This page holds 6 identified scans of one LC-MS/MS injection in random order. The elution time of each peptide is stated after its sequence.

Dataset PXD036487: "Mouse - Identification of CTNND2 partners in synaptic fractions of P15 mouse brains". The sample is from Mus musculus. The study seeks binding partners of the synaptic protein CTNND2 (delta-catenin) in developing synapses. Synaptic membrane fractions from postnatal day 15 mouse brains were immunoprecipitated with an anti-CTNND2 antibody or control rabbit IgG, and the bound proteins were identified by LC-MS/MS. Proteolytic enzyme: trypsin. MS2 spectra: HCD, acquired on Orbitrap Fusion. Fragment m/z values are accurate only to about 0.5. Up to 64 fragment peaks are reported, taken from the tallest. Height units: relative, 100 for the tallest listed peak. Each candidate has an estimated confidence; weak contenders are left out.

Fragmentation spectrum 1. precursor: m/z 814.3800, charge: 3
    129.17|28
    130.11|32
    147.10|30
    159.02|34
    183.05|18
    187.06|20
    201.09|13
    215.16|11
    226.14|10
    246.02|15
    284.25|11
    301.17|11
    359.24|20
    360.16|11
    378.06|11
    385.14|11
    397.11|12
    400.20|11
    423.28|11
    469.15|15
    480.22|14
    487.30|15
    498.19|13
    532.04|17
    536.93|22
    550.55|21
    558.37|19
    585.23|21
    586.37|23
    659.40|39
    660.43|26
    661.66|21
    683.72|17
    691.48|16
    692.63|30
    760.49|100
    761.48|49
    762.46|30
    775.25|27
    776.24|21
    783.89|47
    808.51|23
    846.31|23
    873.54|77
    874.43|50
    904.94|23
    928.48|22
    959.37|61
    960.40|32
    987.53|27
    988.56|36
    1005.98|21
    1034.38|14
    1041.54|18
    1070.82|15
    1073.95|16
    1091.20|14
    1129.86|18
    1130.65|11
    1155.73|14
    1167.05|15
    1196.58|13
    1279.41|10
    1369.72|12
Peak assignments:
147.10	y1
359.24	y3
487.30	y4
558.37	y5
659.40	y6
760.49	y7
873.54	y8
775.25	b7
846.31	b8
959.37	b9
480.22	b9^2
129.17	y1-H2O
130.11	y1-NH3
1041.54	y10-NH3
808.51	precursor-H2O^3
761.48	y7 13C
874.43	y8 13C
960.40	b9 13C
Leading candidate: KTDDDAEAICSMCNALTTAQIVK (almost certain, 99%)
Elution time: 80.2 minutes

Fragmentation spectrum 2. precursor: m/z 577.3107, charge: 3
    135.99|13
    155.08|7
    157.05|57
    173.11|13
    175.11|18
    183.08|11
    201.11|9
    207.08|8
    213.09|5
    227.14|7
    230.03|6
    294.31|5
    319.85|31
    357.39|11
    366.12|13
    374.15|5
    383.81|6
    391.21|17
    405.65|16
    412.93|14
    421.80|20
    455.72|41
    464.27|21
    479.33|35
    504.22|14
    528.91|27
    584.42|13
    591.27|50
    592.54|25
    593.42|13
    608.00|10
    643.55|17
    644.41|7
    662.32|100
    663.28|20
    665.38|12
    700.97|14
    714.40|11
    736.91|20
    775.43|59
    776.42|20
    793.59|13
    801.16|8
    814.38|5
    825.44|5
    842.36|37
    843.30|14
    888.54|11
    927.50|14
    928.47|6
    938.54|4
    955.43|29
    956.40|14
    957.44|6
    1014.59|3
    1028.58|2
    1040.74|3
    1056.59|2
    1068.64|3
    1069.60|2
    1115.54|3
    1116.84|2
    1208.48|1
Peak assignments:
175.11	y1
391.21	y3
504.22	y4
591.27	y5
662.32	y6
775.43	y7
888.54	y8
736.91	y13^2
793.59	y14^2
842.36	b8
421.80	b8^2
955.43	b9
1068.64	b10
157.05	y1-H2O
374.15	y3-NH3
825.44	b8-NH3
938.54	b9-NH3
230.03	a3
663.28	y6 13C
776.42	y7 13C
843.30	b8 13C
956.40	b9 13C
1069.60	b10 13C
Leading candidate: GSLGRENQLLASLSER (almost certain, 99%)
Elution time: 53.4 minutes

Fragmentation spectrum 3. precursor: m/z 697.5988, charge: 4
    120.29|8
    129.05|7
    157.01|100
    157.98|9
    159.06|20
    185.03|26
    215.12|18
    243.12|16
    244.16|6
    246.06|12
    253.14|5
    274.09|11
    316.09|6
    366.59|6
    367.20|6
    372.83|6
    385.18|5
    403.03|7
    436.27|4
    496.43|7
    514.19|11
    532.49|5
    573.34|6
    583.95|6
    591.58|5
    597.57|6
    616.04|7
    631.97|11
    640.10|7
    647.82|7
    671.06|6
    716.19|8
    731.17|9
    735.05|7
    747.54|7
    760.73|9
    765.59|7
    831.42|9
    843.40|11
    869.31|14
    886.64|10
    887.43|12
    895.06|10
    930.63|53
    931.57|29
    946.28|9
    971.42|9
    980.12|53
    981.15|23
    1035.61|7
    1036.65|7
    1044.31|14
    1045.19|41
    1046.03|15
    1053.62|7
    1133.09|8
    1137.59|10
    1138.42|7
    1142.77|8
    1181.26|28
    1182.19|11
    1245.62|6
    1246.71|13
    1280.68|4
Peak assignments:
367.20	y3
843.40	y7
765.59	y12^2
887.43	y14^2
930.63	y15^2
980.12	y16^2
1044.31	y17^2
1181.26	y19^2
1245.62	y20^2
185.03	b2
129.05	y1-H2O
1035.61	y17-H2O^2
157.01	a2
514.19	y4 or b5
971.42	y16-NH3^2 or y16-H2O^2
1137.59	y18^2 or b19^2
159.06	imm W
Leading candidate: ALLESWEVSQDLHHWIDLTFGYK (almost certain, 99%)
Elution time: 108.2 minutes

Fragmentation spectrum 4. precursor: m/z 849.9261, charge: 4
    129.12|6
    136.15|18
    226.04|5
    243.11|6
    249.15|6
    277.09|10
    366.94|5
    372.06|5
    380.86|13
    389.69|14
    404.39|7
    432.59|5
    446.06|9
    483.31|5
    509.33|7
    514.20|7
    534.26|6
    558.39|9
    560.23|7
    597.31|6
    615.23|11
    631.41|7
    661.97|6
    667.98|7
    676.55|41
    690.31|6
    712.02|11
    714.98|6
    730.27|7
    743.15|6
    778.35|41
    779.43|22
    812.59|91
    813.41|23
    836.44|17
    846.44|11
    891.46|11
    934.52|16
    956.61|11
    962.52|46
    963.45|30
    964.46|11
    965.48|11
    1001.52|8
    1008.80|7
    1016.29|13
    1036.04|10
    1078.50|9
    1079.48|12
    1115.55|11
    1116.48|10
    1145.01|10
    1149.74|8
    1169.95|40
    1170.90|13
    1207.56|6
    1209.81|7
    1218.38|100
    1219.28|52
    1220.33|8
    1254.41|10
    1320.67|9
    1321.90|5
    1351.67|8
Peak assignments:
404.39	y3
560.23	y5
836.44	y7
965.48	y8
483.31	y8^2
1078.50	y9
1320.67	y11
1169.95	y21^2
1218.38	y22^2
812.59	y22^3
514.20	b5
615.23	b6
778.35	b7
389.69	b7^2
891.46	b8
962.52	b9
129.12	y1-H2O
597.31	b6-H2O
243.11	a2
934.52	a9
779.43	b7 13C
963.45	b9 13C
Leading candidate: NRGSVTYIAPPGNYDASDVVLELEFEGVKEK (almost certain, 99%)
Elution time: 84.4 minutes

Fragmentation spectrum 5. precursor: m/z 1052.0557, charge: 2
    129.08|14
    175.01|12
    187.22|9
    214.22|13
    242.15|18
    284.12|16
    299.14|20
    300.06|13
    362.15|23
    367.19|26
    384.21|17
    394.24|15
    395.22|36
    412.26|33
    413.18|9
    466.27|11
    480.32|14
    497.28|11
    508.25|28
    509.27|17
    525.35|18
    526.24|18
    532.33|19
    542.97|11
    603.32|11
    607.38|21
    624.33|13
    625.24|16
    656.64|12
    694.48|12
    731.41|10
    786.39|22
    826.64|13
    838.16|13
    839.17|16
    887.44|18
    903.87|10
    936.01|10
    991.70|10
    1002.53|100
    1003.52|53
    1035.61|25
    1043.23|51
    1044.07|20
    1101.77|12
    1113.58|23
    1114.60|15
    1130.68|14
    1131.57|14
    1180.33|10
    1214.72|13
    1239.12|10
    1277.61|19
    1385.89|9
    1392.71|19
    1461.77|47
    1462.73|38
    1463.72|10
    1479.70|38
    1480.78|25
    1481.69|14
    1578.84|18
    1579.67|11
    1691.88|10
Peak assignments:
362.15	y3
532.33	y5
603.32	y6
731.41	y7
1002.53	y10
1130.68	y11
1277.61	y12
1392.71	y13
1479.70	y14
1578.84	y15
1691.88	y16
242.15	b2
299.14	b3
412.26	b4
525.35	b5
624.33	b6
129.08	y1-H2O
887.44	y9-H2O
1113.58	y11-NH3
394.24	b4-H2O
395.22	b4-NH3
508.25	b5-NH3
607.38	b6-NH3
694.48	b7-NH3
214.22	a2
384.21	a4
497.28	a5
1043.23	precursor-H2O^2
413.18	b4 13C
1003.52	y10 13C
1114.60	y11-NH3 13C
1480.78	y14 13C
1579.67	y15 13C
Leading candidate: QLGIIVSDFQPSSQAGLSQK (almost certain, 99%)
Elution time: 75.5 minutes

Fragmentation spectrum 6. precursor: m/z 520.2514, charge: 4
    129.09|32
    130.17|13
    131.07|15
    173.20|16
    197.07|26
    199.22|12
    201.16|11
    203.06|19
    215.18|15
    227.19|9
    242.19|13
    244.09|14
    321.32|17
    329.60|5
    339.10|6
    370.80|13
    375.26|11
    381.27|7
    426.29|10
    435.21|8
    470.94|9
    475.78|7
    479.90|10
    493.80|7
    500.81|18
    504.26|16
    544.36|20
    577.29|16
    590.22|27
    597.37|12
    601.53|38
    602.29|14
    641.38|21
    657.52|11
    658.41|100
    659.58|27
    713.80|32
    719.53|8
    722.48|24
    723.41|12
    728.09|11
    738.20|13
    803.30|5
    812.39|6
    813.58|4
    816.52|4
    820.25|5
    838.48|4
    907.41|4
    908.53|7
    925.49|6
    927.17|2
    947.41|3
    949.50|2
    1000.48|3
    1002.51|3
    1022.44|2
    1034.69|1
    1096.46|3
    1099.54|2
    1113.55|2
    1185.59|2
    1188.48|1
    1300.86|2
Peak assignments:
375.26	y3
504.26	y4
641.38	y5
321.32	y5^2
370.80	y6^2
435.21	y7^2
1000.48	y8
500.81	y8^2
381.27	b6^2
949.50	b8
719.53	b12^2
722.48	y6-H2O
339.10	b3-H2O
215.18	a2
Leading candidate: ELNEFKSTEMEVHELSR (almost certain, 98%)
Elution time: 49.5 minutes